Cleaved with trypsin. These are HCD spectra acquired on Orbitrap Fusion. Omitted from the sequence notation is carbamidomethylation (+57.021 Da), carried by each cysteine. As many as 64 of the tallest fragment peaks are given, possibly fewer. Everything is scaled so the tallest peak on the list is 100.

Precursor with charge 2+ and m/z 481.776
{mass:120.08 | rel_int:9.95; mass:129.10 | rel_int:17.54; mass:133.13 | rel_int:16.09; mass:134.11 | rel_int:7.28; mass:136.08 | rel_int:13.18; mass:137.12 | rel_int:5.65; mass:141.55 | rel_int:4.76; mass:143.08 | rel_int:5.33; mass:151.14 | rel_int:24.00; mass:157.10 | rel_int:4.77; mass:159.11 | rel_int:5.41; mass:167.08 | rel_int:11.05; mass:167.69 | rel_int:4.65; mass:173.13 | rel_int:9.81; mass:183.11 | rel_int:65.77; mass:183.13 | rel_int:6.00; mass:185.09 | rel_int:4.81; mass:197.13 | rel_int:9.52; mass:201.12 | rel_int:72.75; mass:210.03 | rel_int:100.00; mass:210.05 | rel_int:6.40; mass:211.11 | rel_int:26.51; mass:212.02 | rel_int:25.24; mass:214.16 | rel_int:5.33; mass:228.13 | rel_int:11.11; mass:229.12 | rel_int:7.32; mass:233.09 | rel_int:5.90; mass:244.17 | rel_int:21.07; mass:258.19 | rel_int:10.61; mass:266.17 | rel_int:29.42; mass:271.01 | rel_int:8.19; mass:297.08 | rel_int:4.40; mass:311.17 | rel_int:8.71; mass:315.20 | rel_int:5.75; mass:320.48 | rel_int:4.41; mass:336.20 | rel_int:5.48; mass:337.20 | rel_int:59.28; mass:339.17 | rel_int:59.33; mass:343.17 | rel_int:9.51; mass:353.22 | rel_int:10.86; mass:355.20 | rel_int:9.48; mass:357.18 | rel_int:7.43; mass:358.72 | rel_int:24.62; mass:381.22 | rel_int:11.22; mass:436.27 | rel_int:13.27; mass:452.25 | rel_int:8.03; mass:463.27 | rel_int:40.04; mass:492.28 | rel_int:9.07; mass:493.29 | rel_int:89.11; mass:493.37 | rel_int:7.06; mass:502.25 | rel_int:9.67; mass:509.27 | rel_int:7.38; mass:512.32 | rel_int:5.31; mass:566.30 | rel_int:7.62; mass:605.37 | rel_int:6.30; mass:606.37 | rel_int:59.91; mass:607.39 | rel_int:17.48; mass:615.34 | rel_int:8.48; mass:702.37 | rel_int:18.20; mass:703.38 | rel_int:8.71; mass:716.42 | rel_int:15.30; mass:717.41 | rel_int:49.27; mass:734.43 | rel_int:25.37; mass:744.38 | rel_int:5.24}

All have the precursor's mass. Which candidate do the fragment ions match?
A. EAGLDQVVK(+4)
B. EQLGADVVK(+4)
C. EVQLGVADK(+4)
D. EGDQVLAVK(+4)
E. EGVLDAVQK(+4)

Answer: C (EVQLGVADK(+4)).

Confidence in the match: 99%
Peak labels: 129.10 internal GV-CO | 133.13 y1-H2O | 134.11 y1-NH3 | 151.14 y1 | 157.10 internal GV | 201.12 a2 | 211.11 b2-H2O | 228.13 internal VQ | 229.12 b2 | 266.17 y2 | 337.20 y3 | 339.17 b3-H2O | 357.18 b3 | 358.72 y7-H2O^2 | 436.27 y4 | 452.25 b4-H2O | 493.29 y5 | 509.27 b5-H2O | 606.37 y6 | 716.42 y7-H2O | 717.41 y7-NH3 | 734.43 y7